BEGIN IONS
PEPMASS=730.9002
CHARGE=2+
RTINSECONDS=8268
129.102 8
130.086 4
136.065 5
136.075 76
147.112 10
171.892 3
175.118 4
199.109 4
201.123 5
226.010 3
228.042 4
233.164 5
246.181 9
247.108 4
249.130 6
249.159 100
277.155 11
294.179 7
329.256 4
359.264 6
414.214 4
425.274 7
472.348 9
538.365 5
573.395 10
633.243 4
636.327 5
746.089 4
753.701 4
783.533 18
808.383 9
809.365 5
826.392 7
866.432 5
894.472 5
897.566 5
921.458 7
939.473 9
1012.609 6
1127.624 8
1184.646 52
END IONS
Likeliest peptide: YIGDDNPLTLIVK
Certainty: 0.99
Formula: C67H109N15O21
Monoisotopic mass: 1459.7922 Da
Cleavages seen: 10 of 12
Protein match: Integrin alpha-V (ITGAV, P06756)
Protein's organism: Homo sapiens
Observed mass: 1459.786 Da
Residues the ladder does not order: Y1-I2, P7-L8
Assignments: 129.10 [y1-H2O], 130.09 [y1-NH3], 136.08 [immonium Y], 147.11 [y1], 246.18 [y2], 249.16 [a2], 277.16 [b2], 359.26 [y3], 425.27 [int. PLTL], 472.35 [y4], 573.40 [y5], 783.53 [y7], 897.57 [y8], 1012.61 [y9], 1127.62 [y10], 1184.65 [y11]

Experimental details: Biological source: Homo sapiens. Sample details: material: retinal pigment epithelium, organelle-enriched fraction; clinical group: early AMD (Minnesota Grading System stage 2). The proteins were cleaved with trypsin. Recorded on Orbitrap Fusion Lumos.